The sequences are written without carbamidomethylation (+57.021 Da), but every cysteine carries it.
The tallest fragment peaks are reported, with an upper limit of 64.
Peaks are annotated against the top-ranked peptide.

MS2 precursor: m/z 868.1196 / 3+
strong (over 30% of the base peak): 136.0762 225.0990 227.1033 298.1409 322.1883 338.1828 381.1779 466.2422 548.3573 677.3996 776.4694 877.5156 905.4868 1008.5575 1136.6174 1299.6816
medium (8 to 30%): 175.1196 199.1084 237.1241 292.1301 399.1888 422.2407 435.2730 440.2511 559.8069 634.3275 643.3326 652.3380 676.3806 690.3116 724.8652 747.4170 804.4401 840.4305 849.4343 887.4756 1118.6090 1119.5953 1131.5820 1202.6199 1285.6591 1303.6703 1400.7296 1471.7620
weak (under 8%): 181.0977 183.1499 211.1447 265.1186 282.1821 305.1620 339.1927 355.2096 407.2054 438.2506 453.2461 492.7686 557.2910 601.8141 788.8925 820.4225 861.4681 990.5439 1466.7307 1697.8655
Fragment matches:
* 175.1196 = y1 +R
* 322.1883 = y2 +F
* 435.2730 = y3 +L
* 548.3573 = y4 +L
* 677.3996 = y5 +E
* 776.4694 = y6 +V
* 877.5156 = y7 +T
* 1008.5575 = y8 +M
* 1136.6174 = y9 +Q
* 1299.6816 = y10 +Y
* 1400.7296 = y11 +T
* 1471.7620 = y12 +A
* 1697.8655 = y14 +PE
* 849.4343 = y14++
* 225.0990 = b2 +SH
* 338.1828 = b3 +L
* 466.2422 = b4 +Q
* 676.3806 = b6 +PL
* 747.4170 = b7 +A
* 804.4401 = b8 +G
* 905.4868 = b9 +T
* 453.2461 = b9++
* 1131.5820 = b11 +PE
* 1202.6199 = b12 +A
* 601.8141 = b12++
* 1303.6703 = b13 +T
* 652.3380 = b13++
* 1466.7307 = b14 +Y
* 305.1620 = y2-NH3
* 990.5439 = y8-H2O
* 1118.6090 = y9-H2O
* 1119.5953 = y9-NH3
* 559.8069 = y9-H2O++
* 840.4305 = y14-H2O++
* 887.4756 = b9-H2O
* 492.7686 = b10-H2O++
* 557.2910 = b11-H2O++
* 1285.6591 = b13-H2O
* 643.3326 = b13-H2O++
* 724.8652 = b14-H2O++
* 788.8925 = b15-H2O++
* 438.2506 = a4
* 181.0977 = int(TP-H2O)
* 183.1499 = int(PL-CO)
* 199.1084 = int(TP)
* 211.1447 = int(PL)
* 227.1033 = int(PE)
* 237.1241 = int(TY-CO)
* 265.1186 = int(TY)
* 282.1821 = int(PLA)
* 292.1301 = int(YQ)
* 298.1409 = int(PEA)
* 399.1888 = int(TPEA)
* 440.2511 = int(PLAGT)
* 690.3116 = int(PEATYQ)
* 136.0762 = imm(Y)
Suggested sequence: SHLQPLAGTPEATYQMTVELLFR
ID confidence: 0.99
Molecular formula: C117H184N30O35S; Mass error: +4.2 ppm; Explained intensity: 94%; From protein: Two pore channel protein 2 (TPCN2, Q8NHX9); Protein's organism: Homo sapiens

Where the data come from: Source organism: Homo sapiens. Protease: trypsin. Dissociation method: HCD.